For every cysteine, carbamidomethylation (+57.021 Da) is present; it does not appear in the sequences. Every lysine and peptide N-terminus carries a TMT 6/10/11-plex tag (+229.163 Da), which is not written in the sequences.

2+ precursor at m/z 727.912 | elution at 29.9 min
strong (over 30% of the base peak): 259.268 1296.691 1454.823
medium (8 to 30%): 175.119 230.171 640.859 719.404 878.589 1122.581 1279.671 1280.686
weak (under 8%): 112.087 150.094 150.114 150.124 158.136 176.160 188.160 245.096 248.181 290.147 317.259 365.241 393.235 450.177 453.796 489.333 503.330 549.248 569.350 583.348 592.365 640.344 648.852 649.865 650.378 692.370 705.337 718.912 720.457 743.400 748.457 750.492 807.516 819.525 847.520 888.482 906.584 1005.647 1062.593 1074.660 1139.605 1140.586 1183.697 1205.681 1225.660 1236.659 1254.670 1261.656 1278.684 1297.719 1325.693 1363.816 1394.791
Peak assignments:
* 175.119 = y1 +R
* 290.147 = y2 +D
* 450.177 = y3 +C
* 549.248 = y4 +V
* 705.337 = y6 +GV
* 1062.593 = y7 +K
* 393.235 = b1 +Y
* 750.492 = b2 +K
* 807.516 = b3 +G
* 906.584 = b4 +V
* 453.796 = b4^2+
* 1005.647 = b5 +V
* 503.330 = b5^2+
* 583.348 = b6^2+ +C
* 640.859 = b7^2+ +D
* 365.241 = a1
* 878.589 = a4
* 718.912 = parent-H2O^2+
* 719.404 = parent-NH3^2+
* 1454.823 = parent
* 112.087 = immonium R-NH3
* 230.171 = intact tag
Candidate sequences: {"YKGVVCDR": "99%"}
Elemental formula: C58[13C]8H109N15[15N]2O17S | Intensity explained: 36% | Cleavages seen: 7 of 7 | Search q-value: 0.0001 | Protein match: DNA-directed RNA polymerase subunit beta' (rpoC, P37871) | Residues: 70-77 | Organism: Bacillus subtilis | Neutral mass: 1453.809 Da | Order not shown by the fragments: none

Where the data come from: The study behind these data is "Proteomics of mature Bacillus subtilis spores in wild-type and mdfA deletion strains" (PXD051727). The sample analysed here came from Bacillus subtilis PY79. Experimental condition: strain: PY79; material: mature spores; extract: high pH reversed-phase peptide fraction; fraction: 5. enzyme=trypsin. Instrument | Orbitrap Fusion.